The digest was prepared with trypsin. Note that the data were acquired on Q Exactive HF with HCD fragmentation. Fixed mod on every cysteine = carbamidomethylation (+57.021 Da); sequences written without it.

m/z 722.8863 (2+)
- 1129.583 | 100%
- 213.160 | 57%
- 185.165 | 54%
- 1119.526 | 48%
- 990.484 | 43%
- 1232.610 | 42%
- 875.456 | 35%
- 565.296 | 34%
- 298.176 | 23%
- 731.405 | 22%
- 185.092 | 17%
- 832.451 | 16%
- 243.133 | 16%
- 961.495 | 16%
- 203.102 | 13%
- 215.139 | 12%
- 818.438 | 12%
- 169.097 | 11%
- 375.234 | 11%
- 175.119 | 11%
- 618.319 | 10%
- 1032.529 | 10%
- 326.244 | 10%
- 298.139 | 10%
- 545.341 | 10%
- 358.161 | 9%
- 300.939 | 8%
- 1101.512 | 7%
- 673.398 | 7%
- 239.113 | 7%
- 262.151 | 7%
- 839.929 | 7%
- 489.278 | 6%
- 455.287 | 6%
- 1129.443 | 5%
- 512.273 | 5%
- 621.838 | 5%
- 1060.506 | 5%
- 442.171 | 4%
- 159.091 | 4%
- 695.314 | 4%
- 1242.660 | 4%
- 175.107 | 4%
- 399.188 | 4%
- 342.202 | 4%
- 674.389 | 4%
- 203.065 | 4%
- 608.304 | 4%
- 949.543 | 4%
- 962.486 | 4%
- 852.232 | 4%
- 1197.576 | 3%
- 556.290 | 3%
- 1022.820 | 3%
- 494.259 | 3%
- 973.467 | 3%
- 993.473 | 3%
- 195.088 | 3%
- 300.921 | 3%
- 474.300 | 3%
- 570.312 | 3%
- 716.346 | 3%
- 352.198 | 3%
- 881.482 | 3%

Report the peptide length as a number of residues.
Length: 13 residues.

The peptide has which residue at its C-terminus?
The residue is arginine (R).

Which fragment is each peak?
y1 +R at 175.119, y4 +SIN at 489.278, y5 +E at 618.319, y6 +I at 731.405, y7 +T at 832.451, y8 +E at 961.495, y9 +A at 1032.529, y10 +P at 1129.583, y10^2 at 565.296, y11 +I at 1242.660, y11^2 at 621.838, b2 +TT at 203.102, y10-H2O^2 at 556.290, b2-H2O at 185.092, b3-H2O at 298.176, a2 at 175.107, int(PAE) at 298.139, int(PAET) at 399.188, int(PAETI) at 512.273

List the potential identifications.
TTIPAETIESINR
Estimated probability: 0.99
Other possibilities: none